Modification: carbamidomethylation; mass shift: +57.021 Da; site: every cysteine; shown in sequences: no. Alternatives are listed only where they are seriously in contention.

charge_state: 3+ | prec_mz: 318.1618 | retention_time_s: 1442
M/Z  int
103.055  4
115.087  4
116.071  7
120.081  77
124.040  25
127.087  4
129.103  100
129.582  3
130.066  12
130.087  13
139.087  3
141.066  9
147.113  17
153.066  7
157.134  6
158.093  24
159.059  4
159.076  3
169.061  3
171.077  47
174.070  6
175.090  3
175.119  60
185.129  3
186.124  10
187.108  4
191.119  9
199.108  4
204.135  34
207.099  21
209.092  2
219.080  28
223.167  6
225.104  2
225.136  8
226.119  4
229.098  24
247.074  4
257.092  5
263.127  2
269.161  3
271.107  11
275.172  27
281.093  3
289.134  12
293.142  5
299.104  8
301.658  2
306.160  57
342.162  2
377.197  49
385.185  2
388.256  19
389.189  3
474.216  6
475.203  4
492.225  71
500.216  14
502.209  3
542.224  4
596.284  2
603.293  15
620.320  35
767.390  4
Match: NAFKDAMR
Match confidence: confident, 99%
Mods: none; Calculated monoisotopic mass: 951.4596 Da; Error: +4.1 ppm; Matched intensity: 43%; Bonds covered: 6 of 7; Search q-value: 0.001; Residues the ladder does not order: N1-A2
Identified fragments: F immonium 120.081 | y4 492.225 | y1 175.119 | y2 306.160 | y3 377.197 | y5 620.320 | a2 158.093 | y5-17 603.293 | y2-17 289.134 | y4-18 474.216 | y4-17 475.203 | y6 767.390 | b2-17 169.061 | y5-18^2 301.658

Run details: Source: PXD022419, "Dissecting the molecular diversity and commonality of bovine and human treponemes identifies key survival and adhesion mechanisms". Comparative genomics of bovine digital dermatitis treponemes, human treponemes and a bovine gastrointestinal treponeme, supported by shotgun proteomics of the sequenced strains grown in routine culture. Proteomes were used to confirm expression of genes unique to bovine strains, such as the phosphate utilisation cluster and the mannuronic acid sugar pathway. Conditions of this sample: material: cell pellet. Peptides were generated by digestion with trypsin. Spectrometer: Q Exactive.